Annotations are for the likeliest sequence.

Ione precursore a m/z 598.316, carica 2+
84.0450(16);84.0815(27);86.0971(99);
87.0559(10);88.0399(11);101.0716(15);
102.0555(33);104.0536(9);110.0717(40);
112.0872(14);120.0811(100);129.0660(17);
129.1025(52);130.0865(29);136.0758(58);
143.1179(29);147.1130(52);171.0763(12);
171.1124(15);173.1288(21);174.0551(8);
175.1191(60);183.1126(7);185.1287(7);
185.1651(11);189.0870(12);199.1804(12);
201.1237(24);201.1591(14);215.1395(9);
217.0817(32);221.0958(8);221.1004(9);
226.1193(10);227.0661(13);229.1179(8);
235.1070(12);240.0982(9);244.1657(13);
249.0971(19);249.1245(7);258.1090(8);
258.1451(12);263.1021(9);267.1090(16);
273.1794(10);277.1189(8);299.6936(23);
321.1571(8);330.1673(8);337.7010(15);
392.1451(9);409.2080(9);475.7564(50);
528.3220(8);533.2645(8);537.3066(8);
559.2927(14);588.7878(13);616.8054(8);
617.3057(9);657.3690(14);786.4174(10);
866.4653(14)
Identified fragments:
y1 +K 147.1130
y3 +FD 409.2080
y4 +K 537.3066
y7 +SEI 866.4653
b2 +TD 217.0817
b3 +L 330.1673
y1-H2O 129.1025
y1-NH3 130.0865
a2 189.0870
Imm-E-H2O 84.0450
Imm-K-NH3 84.0815
Imm-L/I 86.0971
Imm-D 88.0399
Imm-E 102.0555
Imm-F 120.0811
Top candidate: TDLSEIKFDK
Confidence in the match: secure, 99%
Could also be: -
Formula: C53H86N12O19
Explained intensity: 40%
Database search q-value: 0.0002
Residues whose order the peaks leave open: T1-D2, S4-I6, F8-D9

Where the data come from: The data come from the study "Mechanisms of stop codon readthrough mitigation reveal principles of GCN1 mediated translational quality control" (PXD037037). Species listed for the study: Caenorhabditis elegans and Homo sapiens. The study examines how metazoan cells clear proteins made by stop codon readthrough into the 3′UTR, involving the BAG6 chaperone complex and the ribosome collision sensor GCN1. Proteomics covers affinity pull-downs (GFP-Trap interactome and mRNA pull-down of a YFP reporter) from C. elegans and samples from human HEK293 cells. Digest: trypsin. For these measurements the instrument was Q Exactive HF and fragmentation was done by HCD.